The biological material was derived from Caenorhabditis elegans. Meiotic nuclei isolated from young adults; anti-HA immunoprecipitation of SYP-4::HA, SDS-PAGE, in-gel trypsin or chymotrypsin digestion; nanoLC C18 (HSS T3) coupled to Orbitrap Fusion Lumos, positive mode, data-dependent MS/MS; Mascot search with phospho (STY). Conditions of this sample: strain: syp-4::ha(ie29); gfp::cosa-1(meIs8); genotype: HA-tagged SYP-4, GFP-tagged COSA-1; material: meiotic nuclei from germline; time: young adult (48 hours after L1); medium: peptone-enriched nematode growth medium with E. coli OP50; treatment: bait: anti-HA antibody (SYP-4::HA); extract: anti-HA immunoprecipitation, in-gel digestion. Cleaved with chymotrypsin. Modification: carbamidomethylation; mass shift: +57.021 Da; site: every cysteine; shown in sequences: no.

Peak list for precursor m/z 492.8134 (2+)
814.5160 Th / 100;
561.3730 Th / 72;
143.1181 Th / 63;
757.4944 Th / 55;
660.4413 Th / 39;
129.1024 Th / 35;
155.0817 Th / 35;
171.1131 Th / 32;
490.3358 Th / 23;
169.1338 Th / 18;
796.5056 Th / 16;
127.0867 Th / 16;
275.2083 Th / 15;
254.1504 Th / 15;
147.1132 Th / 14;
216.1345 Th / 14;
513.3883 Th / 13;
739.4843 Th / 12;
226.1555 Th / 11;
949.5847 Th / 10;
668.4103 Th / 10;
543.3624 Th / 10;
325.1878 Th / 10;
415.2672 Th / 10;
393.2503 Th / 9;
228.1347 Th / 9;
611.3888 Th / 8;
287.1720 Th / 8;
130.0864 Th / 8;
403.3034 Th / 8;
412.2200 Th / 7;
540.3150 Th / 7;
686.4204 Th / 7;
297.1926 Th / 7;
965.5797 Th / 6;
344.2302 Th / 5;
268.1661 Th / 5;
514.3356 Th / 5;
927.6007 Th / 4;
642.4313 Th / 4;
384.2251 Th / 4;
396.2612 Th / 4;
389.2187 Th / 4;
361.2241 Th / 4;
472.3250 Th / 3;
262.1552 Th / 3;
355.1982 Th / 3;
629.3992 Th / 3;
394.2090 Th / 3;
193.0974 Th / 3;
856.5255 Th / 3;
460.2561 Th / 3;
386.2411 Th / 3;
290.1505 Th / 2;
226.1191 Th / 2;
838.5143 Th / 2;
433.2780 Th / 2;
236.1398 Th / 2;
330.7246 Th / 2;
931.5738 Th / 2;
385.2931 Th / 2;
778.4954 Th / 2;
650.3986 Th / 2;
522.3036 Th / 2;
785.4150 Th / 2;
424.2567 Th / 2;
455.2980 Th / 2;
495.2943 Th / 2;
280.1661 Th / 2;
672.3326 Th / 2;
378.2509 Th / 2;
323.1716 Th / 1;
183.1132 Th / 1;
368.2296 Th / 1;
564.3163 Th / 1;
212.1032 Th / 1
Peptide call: GLGPVASKKK - 99%
Mods: none
Calculated monoisotopic mass: 983.6128 Da
Precursor error: -0.5 ppm
Matched intensity: 81%
Bonds covered: 9 of 9
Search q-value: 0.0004
Observed mass: 983.612 Da
Order taken from the database: none
What each peak is: 127.0867 internal-GP-28 | 129.1024 y1-18 | 130.0864 y1-17 | 143.1181 a2 | 147.1132 y1 | 155.0817 internal-GP | 171.1131 b2 | 216.1345 internal-SK | 228.1347 b3 | 254.1504 internal-GPV | 268.1661 internal-LGP | 275.2083 y2 | 287.1720 internal-ASK | 297.1926 a4 | 325.1878 b4 | 330.7246 y6^2 | 344.2302 internal-SKK | 355.1982 internal-PVAS | 385.2931 y3-18 | 386.2411 internal-VASK | 396.2612 a5 | 403.3034 y3 | 415.2672 internal-ASKK | 424.2567 b5 | 455.2980 y9-18^2 | 472.3250 y4-18 | 490.3358 y4 | 495.2943 b6 | 543.3624 y5-18 | 561.3730 y5 | 564.3163 b7-18 | 611.3888 internal-PVASKK | 642.4313 y6-18 | 660.4413 y6 | 739.4843 y7-18 | 757.4944 y7 | 796.5056 y8-18 | 814.5160 y8 | 838.5143 b9 | 927.6007 y9